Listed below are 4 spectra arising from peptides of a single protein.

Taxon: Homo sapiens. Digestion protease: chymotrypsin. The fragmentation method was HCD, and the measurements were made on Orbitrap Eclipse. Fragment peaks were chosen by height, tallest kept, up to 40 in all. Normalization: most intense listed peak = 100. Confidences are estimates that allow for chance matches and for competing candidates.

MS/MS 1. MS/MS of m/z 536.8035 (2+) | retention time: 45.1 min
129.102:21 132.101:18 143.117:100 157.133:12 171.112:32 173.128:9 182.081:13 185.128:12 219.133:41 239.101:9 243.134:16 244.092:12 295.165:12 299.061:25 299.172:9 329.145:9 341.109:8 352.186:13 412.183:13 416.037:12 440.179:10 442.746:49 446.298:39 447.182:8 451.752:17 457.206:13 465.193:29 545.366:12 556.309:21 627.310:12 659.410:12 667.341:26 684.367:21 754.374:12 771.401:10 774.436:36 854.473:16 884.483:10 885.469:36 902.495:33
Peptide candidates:
1. AVQDNVKVSL	0.99
Assignments: 132.101 [y1] | 143.117 [a2] | 171.112 [b2] | 219.133 [y2] | 244.092 [internal QD] | 299.172 [b3] | 329.145 [internal DNV] | 442.746 [y8-H2O++] | 446.298 [y4] | 451.752 [y8++] | 457.206 [internal VQDN] | 545.366 [y5] | 627.310 [b6] | 659.410 [y6] | 774.436 [y7] | 854.473 [b8] | 884.483 [y8-H2O] | 885.469 [y8-NH3] | 902.495 [y8]

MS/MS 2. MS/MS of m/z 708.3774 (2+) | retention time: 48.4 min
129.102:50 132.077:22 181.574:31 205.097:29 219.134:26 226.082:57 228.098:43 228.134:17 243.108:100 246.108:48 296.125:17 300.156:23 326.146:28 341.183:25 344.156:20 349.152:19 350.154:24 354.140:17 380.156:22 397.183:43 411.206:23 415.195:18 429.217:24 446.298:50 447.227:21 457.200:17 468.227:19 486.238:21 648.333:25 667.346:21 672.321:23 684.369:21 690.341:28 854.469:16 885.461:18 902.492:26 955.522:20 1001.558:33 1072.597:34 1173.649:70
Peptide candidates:
1. NQTAVQDNVKVSL	0.99
Assignments: 219.134 [y2] | 226.082 [b2-NH3] | 228.134 [internal VQ] | 243.108 [b2] | 326.146 [b3-H2O] | 344.156 [b3] | 397.183 [b4-H2O] | 415.195 [b4] | 446.298 [y4] | 885.461 [y8-NH3] | 902.492 [y8] | 1001.558 [y9] | 1072.597 [y10] | 1173.649 [y11]

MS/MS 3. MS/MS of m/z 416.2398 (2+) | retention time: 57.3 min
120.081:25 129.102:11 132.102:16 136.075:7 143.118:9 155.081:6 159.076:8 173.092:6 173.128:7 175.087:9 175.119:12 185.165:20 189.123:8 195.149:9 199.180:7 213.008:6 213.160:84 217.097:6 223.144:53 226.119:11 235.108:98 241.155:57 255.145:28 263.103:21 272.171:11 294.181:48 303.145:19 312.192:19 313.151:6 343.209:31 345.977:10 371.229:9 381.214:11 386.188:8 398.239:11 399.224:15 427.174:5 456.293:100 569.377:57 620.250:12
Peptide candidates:
1. DFILAPR	0.99
Assignments: 120.081 [Imm-F] | 175.119 [y1] | 235.108 [a2] | 255.145 [y2-NH3] | 263.103 [b2] | 272.171 [y2] | 343.209 [y3] | 456.293 [y4] | 569.377 [y5]

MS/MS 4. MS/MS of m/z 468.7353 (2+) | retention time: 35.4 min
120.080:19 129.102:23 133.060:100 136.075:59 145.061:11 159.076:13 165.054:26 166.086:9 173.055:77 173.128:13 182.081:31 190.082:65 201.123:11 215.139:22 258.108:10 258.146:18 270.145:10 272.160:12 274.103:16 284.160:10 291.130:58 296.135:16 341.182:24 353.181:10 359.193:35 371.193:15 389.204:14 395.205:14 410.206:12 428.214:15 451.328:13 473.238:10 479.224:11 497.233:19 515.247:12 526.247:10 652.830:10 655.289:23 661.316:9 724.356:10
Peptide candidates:
1. SGITSSLTGN	0.99
Assignments: 133.060 [y1] | 145.061 [b2] | 159.076 [internal TG] | 173.055 [y2-NH3] | 173.128 [internal SL-CO] | 190.082 [y2] | 201.123 [internal SL] | 215.139 [internal IT] | 258.146 [b3] | 272.160 [internal GIT] | 274.103 [y3-NH3] | 291.130 [y3] | 341.182 [b4-H2O] | 359.193 [b4] | 389.204 [internal ITSS] | 428.214 [b5-H2O] | 473.238 [y5-H2O] | 515.247 [b6-H2O] | 661.316 [y7-H2O]

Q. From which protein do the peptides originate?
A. Aquaporin-1 (AQP1, P29972).

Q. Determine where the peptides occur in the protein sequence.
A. NQTAVQDNVKVSL (42-54), AVQDNVKVSL (45-54), SGITSSLTGN (113-122), DFILAPR (228-234).

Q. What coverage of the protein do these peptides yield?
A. 30 of its 269 residues (11%).